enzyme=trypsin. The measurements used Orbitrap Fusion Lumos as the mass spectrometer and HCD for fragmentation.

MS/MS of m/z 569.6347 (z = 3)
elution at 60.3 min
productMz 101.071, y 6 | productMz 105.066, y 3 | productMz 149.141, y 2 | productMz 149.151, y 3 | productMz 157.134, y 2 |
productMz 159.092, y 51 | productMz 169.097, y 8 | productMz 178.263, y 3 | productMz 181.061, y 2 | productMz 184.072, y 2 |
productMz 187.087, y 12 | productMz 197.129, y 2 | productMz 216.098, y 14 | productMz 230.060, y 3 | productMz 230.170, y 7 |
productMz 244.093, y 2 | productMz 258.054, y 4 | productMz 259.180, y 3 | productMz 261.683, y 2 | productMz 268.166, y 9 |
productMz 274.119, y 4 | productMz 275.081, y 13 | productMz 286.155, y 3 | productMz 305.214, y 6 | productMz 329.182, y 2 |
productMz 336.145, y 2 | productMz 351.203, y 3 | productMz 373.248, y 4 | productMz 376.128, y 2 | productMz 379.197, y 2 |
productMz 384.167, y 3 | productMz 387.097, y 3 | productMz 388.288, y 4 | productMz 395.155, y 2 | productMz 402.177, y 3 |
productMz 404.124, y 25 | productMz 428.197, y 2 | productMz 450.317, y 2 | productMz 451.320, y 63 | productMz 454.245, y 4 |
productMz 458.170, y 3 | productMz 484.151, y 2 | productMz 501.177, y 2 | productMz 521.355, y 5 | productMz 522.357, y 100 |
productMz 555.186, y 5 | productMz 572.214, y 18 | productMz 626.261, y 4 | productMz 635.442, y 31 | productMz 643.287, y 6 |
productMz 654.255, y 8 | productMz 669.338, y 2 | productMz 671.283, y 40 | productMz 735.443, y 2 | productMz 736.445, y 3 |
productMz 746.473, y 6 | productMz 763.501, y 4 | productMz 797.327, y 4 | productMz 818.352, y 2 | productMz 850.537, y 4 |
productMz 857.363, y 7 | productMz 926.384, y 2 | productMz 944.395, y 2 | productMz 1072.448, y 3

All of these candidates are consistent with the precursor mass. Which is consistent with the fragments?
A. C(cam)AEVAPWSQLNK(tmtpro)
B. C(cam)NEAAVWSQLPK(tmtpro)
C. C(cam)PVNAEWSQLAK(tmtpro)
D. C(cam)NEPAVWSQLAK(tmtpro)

The peptide is C(cam)NEPAVWSQLAK(tmtpro) (D). How many b and y ions match? 1 for A, 3 for B, 10 for C and 14 for D.

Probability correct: 0.99
Matched peaks:
101.071: imm(Q)
159.092: imm(W)
169.097: int(PA)
216.098: int(SQ)
244.093: int(NE)
258.054: b2-17
261.683: y2^2
268.166: int(PAV)
274.119: int(WS)
275.081: b2
286.155: int(VW)
305.214: whole tag
329.182: int(SQL)
376.128: a3
384.167: int(WSQ-18)
387.097: b3-17
402.177: int(WSQ)
404.124: b3
451.320: y1
454.245: int(PAVW)
484.151: b4-17
501.177: b4
522.357: y2
555.186: b5-17
572.214: b5
635.442: y3
643.287: a6
654.255: b6-17
669.338: int(PAVWSQ)
671.283: b6
746.473: y4-17
763.501: y4
850.537: y5
857.363: b7
926.384: b8-18
944.395: b8
1072.448: b9